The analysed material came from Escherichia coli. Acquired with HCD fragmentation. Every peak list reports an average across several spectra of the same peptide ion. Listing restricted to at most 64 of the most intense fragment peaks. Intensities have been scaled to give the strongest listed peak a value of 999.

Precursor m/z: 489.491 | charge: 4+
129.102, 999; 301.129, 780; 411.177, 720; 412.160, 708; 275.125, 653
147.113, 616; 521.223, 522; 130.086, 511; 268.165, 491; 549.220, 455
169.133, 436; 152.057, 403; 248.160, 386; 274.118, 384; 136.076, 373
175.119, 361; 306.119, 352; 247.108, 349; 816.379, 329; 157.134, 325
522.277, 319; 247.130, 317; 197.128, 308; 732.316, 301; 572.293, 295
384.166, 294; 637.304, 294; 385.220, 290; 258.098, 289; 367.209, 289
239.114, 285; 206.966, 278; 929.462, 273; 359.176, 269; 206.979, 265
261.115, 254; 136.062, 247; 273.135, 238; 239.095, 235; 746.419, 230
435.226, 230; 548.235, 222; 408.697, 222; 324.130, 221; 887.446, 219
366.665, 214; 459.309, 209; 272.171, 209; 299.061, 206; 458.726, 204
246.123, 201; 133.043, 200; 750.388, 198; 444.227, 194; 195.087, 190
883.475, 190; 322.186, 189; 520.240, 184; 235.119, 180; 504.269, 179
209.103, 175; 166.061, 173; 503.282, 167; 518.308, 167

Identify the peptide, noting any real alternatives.
QYHH[Phospho]PLVIHLDHHTK 0.99

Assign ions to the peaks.
y1-H2O: 129.10
y1-NH3: 130.09
Imm-Y: 136.08
y1: 147.11
y2: 248.16
b2-H2O: 274.12
y3-H2O: 367.21
y3: 385.22
b3-H2O: 411.18
b3-NH3: 412.16
y7-H2O^2+: 435.23
y7^2+: 444.23
y4-H2O: 504.27
y4: 522.28
y5: 637.30
y6: 750.39
y7: 887.45

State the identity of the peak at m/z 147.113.
m/z 147.113, ion y1, the last residue (K), charge 1+.

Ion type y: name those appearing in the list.
y1, y2, y3, y4, y5, y6 and y7.